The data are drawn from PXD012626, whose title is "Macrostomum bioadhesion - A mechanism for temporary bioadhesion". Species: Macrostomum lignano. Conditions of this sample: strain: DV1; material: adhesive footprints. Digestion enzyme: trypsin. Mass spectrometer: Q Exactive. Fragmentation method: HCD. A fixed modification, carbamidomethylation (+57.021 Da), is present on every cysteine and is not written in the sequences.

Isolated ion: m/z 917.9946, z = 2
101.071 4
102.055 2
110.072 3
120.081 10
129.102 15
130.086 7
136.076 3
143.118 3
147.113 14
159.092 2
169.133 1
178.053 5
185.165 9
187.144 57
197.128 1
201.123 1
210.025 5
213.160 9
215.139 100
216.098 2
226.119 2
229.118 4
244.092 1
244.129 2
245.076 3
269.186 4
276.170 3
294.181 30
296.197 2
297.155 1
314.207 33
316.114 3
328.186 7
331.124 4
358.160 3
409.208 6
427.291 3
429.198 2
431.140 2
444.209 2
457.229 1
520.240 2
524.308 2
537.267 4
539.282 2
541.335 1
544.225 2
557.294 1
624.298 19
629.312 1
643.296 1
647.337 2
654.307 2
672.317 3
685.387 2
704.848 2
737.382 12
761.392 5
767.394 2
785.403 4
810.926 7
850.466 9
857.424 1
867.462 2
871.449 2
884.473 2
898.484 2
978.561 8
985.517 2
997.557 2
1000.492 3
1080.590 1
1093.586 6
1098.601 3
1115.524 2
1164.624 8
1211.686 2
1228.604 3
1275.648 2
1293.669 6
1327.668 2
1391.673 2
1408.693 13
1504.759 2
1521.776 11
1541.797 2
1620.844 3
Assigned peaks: 147.11 is y1; 294.18 is y2; 409.21 is y3; 537.27 is y4; 624.30 is y5; 737.38 is y6; 850.47 is y7; 978.56 is y8; 1093.59 is y9; 1164.62 is y10; 1293.67 is y11; 647.34 is y11^2; 1408.69 is y12; 704.85 is y12^2; 1521.78 is y13; 761.39 is y13^2; 1620.84 is y14; 810.93 is y14^2; 867.46 is y15^2; 215.14 is b2; 314.21 is b3; 427.29 is b4; 857.42 is b8; 985.52 is b9; 1098.60 is b10; 1211.69 is b11; 1541.80 is b14; 129.10 is y1-H2O; 130.09 is y1-NH3; 276.17 is y2-H2O; 520.24 is y4-NH3; 1275.65 is y11-H2O; 1391.67 is y12-NH3; 1504.76 is y13-NH3; 197.13 is b2-H2O; 296.20 is b3-H2O; 524.31 is b5-H2O; 1080.59 is b10-H2O; 187.14 is a2; 185.17 is int LV-CO; 201.12 is int LS; 213.16 is int LV; 216.10 is int SQ; 229.12 is int LD; 244.09 is int QD; 244.13 is int DK; 245.08 is int DE; 316.11 is int DEA; 328.19 is int VLD; 331.12 is int SQD; 358.16 is int LDE; 429.20 is int LDEA; 431.14 is int DEAD; 444.21 is int EADK; 457.23 is int VLDE; 101.07 is Imm-Q; 102.06 is Imm-E; 120.08 is Imm-F
Best hit: TLVLDEADKLLSQDFK
Estimated confidence: firm, 99%
PTMs: none
Calculated monoisotopic mass: 1833.9724 Da
Source protein: RNA helicase (A0A1I8IM45)
Neutral mass: 1833.975 Da